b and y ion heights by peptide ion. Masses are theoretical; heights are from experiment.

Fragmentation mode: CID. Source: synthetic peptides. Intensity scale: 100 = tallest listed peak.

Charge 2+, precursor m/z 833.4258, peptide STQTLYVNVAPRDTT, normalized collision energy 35
[
* 492.241 -> 2 <y4>
* 531.277 -> 3 <b5>
* 589.294 -> 100 <y5>
* 624.833 -> 1 <y11++>
* 660.331 -> 37 <y6>
* 694.341 -> 4 <b6>
* 739.386 -> 2 <y13++>
* 759.400 -> 7 <y7>
* 773.897 -> 11 <b14++>
* 789.910 -> 1 <y14++>
* 793.409 -> 7 <b7>
* 873.442 -> 17 <y8>
* 907.452 -> 2 <b8>
* 972.511 -> 11 <y9>
* 1006.520 -> 20 <b9>
* 1077.557 -> 53 <b10>
* 1135.574 -> 16 <y10>
* 1174.610 -> 2 <b11>
* 1248.658 -> 2 <y11>
* 1349.706 -> 2 <y12>
]

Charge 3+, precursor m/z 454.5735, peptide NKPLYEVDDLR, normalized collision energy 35
[
* 175.119 -> 3 <y1>
* 243.145 -> 7 <b2>
* 259.632 -> 2 <y4++>
* 288.203 -> 16 <y2>
* 309.166 -> 45 <y5++>
* 373.688 -> 74 <y6++>
* 403.230 -> 18 <y3>
* 422.732 -> 83 <b7++>
* 480.245 -> 16 <b8++>
* 518.257 -> 100 <y4>
* 537.759 -> 13 <b9++>
* 560.288 -> 14 <y9++>
* 594.301 -> 1 <b10++>
* 616.345 -> 17 <b5>
* 617.325 -> 56 <y5>
* 624.335 -> 2 <y10++>
* 745.388 -> 43 <b6>
* 746.368 -> 28 <y6>
]

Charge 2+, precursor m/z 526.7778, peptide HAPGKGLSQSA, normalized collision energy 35
[
* 209.103 -> 37 <b2>
* 422.730 -> 2 <y9++>
* 438.738 -> 3 <b9++>
* 458.248 -> 4 <y10++>
* 482.254 -> 5 <b10++>
* 491.272 -> 2 <b5>
* 505.262 -> 2 <y5>
* 661.378 -> 3 <b7>
* 690.378 -> 1 <y7>
* 748.410 -> 1 <b8>
* 844.452 -> 100 <y9>
* 915.489 -> 5 <y10>
]

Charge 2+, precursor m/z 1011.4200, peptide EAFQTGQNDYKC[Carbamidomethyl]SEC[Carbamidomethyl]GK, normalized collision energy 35
[
* 364.165 -> 20 <y3>
* 476.214 -> 8 <b4>
* 493.208 -> 10 <y4>
* 516.218 -> 8 <y8++>
* 577.262 -> 5 <b5>
* 580.240 -> 25 <y5>
* 634.283 -> 5 <b6>
* 723.293 -> 25 <y12++>
* 740.270 -> 62 <y6>
* 762.342 -> 5 <b7>
* 765.320 -> 8 <b13++>
* 773.817 -> 18 <y13++>
* 829.841 -> 62 <b14++>
* 837.846 -> 15 <y14++>
* 868.365 -> 43 <y7>
* 876.385 -> 5 <b8>
* 911.380 -> 77 <y15++>
* 938.367 -> 10 <b16++>
* 946.899 -> 25 <y16++>
* 991.412 -> 25 <b9>
* 1031.428 -> 100 <y8>
* 1146.455 -> 30 <y9>
* 1154.475 -> 10 <b10>
* 1260.498 -> 40 <y10>
* 1282.570 -> 10 <b11>
* 1388.557 -> 10 <y11>
* 1442.600 -> 8 <b12>
* 1445.578 -> 52 <y12>
* 1529.633 -> 15 <b13>
* 1546.626 -> 32 <y13>
* 1658.675 -> 15 <b14>
* 1818.706 -> 5 <b15>
* 1875.727 -> 2 <b16>
]

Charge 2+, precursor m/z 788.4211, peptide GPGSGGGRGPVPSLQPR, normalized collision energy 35
[
* 272.172 -> 12 <y2>
* 400.230 -> 5 <y3>
* 513.314 -> 7 <y4>
* 553.825 -> 2 <y10++>
* 582.336 -> 5 <y11++>
* 588.810 -> 2 <b14++>
* 600.346 -> 7 <y5>
* 610.847 -> 5 <y12++>
* 626.300 -> 31 <b8>
* 639.357 -> 12 <y13++>
* 652.839 -> 10 <b15++>
* 683.322 -> 17 <b9>
* 697.399 -> 81 <y6>
* 701.365 -> 5 <b16++>
* 711.384 -> 21 <y15++>
* 759.910 -> 7 <y16++>
* 780.375 -> 43 <b10>
* 796.468 -> 2 <y7>
* 879.443 -> 55 <b11>
* 893.520 -> 31 <y8>
* 950.542 -> 100 <y9>
* 976.496 -> 5 <b12>
* 1063.528 -> 5 <b13>
* 1176.612 -> 17 <b14>
* 1277.707 -> 5 <y13>
* 1304.671 -> 60 <b15>
* 1401.723 -> 7 <b16>
]

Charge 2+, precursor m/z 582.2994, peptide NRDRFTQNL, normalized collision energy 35
[
* 246.145 -> 4 <y2>
* 271.151 -> 12 <b2>
* 271.643 -> 4 <b4++>
* 345.178 -> 2 <b5++>
* 386.178 -> 61 <b3>
* 395.701 -> 4 <b6++>
* 459.731 -> 10 <b7++>
* 516.752 -> 100 <b8++>
* 542.279 -> 10 <b4>
* 778.421 -> 63 <y6>
* 893.448 -> 20 <y7>
]

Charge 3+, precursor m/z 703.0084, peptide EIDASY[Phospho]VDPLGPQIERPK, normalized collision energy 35
[
* 243.134 -> 2 <b2>
* 244.166 -> 1 <y2>
* 358.161 -> 2 <b3>
* 385.730 -> 2 <y6++>
* 429.198 -> 1 <b4>
* 434.256 -> 3 <y7++>
* 462.767 -> 9 <y8++>
* 516.230 -> 1 <b5>
* 519.309 -> 2 <y9++>
* 529.309 -> 3 <y4>
* 567.835 -> 34 <y10++>
* 625.349 -> 19 <y11++>
* 642.393 -> 1 <y5>
* 674.883 -> 42 <y12++>
* 759.260 -> 1 <b6>
* 770.452 -> 2 <y6>
* 796.398 -> 38 <y13++>
* 839.914 -> 100 <y14++>
* 858.328 -> 1 <b7>
* 867.505 -> 2 <y7>
* 875.432 -> 17 <y15++>
* 924.526 -> 3 <y8>
* 932.946 -> 23 <y16++>
* 973.355 -> 3 <b8>
* 980.956 -> 4 <b17++>
* 989.488 -> 1 <y17++>
* 1134.663 -> 2 <y10>
]

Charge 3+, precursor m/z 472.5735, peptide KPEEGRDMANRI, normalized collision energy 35
[
* 226.155 -> 1 <b2>
* 406.698 -> 2 <b7++>
* 466.740 -> 21 <y8++>
* 531.261 -> 5 <y9++>
* 595.783 -> 13 <y10++>
* 604.324 -> 2 <y5>
* 644.309 -> 100 <y11++>
]